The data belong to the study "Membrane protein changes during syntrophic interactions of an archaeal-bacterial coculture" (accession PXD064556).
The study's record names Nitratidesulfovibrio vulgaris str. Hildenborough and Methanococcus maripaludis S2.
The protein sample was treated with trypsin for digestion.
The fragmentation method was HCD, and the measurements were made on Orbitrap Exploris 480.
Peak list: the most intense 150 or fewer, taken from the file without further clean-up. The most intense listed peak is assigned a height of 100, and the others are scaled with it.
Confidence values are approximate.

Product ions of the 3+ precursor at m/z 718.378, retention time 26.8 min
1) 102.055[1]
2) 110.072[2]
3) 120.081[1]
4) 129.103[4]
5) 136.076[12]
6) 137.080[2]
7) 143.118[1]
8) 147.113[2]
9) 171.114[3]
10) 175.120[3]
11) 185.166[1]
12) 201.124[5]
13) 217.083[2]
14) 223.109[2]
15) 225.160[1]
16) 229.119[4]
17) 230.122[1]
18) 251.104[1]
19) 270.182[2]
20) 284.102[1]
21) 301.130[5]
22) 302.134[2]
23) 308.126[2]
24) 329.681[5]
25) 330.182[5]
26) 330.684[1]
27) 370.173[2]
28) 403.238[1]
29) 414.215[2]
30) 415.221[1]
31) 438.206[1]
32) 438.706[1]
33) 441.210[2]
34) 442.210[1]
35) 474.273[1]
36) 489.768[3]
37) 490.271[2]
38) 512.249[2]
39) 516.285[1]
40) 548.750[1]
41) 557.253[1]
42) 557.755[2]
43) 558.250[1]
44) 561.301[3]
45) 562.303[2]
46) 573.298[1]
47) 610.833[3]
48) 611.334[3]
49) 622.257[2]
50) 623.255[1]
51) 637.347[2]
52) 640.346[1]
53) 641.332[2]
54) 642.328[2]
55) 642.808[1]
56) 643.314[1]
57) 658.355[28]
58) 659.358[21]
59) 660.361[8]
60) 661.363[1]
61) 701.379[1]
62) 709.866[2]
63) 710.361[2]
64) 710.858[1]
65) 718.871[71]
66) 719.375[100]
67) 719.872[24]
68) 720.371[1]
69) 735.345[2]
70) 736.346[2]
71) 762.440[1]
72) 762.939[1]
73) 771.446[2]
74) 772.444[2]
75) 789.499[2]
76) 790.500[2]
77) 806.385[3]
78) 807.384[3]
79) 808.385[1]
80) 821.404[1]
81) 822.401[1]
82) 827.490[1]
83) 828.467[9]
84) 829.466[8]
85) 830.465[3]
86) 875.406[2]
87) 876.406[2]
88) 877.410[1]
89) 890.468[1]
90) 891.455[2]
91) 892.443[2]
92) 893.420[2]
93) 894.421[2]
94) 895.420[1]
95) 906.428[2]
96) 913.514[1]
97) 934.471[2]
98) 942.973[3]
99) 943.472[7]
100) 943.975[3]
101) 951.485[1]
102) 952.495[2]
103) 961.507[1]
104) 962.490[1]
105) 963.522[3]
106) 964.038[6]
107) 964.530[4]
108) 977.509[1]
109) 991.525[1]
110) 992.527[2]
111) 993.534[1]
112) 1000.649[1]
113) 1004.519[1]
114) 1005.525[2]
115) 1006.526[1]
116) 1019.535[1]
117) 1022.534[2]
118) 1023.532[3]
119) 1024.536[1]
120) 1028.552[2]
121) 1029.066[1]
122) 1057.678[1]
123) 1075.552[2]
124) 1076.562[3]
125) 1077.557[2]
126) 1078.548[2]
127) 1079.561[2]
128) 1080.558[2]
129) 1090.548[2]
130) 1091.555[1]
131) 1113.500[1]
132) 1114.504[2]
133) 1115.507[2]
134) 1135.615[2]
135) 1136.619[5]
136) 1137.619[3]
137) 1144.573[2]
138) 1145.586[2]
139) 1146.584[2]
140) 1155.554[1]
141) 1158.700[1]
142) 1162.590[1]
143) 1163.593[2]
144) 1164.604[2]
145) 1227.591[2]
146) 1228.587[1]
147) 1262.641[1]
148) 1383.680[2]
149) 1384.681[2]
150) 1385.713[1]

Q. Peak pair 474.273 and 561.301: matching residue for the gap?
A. Spacing 87.028 -> serine (S), residue mass 87.032.

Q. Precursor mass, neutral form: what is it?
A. (m/z − 1.00728) × 3 = 2152.112 Da.

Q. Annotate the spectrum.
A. y(1)+ (147.113), y(5)+ (474.273), y(6)+ (561.301), y(7)+ (658.355), y(7)++ (329.681), y(8)+ (771.446), y(9)+ (828.467), y(10)+ (991.525), y(11)+ (1078.548), b(2)+ (171.114), b(3)+ (270.182), b(11)+ (1004.519), b(12)+ (1075.552), b(13)+ (1162.590), y(1)-H2O+ (129.103), y(2)-NH3+ (201.124), y(7)-H2O+ (640.346), y(7)-NH3+ (641.332), y(17)-NH3++ (821.404), b(8)-H2O+ (701.379), b(13)-H2O+ (1144.573), a(2)+ (143.118), internal SYG (308.126), internal PSAN (370.173), internal PSANA (441.210), internal PSANAA (512.249), H immonium (110.072), Y immonium (136.076), Y immonium iso1 (137.080), internal PSANA iso1 (442.210), y(6)+ iso1 (562.303), y(7)+ iso1 (659.358), y(7)+ iso2 (660.361), y(7)+ iso3 (661.363), y(9)+ iso1 (829.466), y(9)+ iso2 (830.465), b(11)+ iso1 (1005.525), b(11)+ iso2 (1006.526)

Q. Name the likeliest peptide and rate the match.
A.
1. LGVPGAHSGDLASYGLPSANAAK 0.99

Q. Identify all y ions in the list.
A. y1, y5, y6, y7, y8, y9, y10 and y11.